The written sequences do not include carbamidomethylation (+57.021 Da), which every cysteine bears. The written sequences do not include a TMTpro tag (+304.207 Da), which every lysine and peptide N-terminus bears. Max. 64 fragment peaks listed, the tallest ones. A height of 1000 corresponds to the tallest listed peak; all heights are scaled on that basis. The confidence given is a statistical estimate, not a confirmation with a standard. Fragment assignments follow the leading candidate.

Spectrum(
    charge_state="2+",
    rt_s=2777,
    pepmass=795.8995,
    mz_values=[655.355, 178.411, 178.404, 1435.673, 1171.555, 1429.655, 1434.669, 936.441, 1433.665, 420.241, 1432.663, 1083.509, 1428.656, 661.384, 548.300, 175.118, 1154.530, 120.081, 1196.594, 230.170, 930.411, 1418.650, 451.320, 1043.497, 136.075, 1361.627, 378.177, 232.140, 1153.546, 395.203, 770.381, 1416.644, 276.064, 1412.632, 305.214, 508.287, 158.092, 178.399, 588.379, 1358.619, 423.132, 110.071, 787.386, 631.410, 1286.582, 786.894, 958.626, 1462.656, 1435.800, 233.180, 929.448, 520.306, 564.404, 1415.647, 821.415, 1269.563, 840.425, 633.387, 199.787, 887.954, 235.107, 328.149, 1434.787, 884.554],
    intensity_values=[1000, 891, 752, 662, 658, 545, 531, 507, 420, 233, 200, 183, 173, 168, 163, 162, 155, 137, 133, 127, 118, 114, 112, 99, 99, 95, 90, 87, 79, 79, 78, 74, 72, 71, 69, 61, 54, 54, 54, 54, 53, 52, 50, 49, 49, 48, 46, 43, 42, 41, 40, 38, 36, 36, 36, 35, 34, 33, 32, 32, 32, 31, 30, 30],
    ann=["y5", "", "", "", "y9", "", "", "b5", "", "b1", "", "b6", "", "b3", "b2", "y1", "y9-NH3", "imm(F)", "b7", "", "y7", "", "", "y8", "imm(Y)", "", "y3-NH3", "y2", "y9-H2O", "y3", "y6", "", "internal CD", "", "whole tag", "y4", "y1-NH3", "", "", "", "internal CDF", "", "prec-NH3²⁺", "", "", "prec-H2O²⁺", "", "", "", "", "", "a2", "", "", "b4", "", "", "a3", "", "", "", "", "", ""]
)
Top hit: DQICDFLYGR
Certainty: very strong
Calculated monoisotopic mass: 1589.7833 Da
Precursor error: +0.7 ppm
Bond coverage: 9 of 9
Protein's organism: Homo sapiens
Neutral mass: 1589.784 Da

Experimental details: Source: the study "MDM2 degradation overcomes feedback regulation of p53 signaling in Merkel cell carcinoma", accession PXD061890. The specimen is from Homo sapiens. Cells lysed in 8 M urea/EPPS, reduced (TCEP), alkylated (iodoacetamide), methanol-chloroform precipitated, trypsin digested, TMT labelled and fractionated; analysed on Orbitrap Fusion Lumos. Protease: trypsin. The spectra come from Orbitrap Fusion Lumos, and fragmentation was by HCD.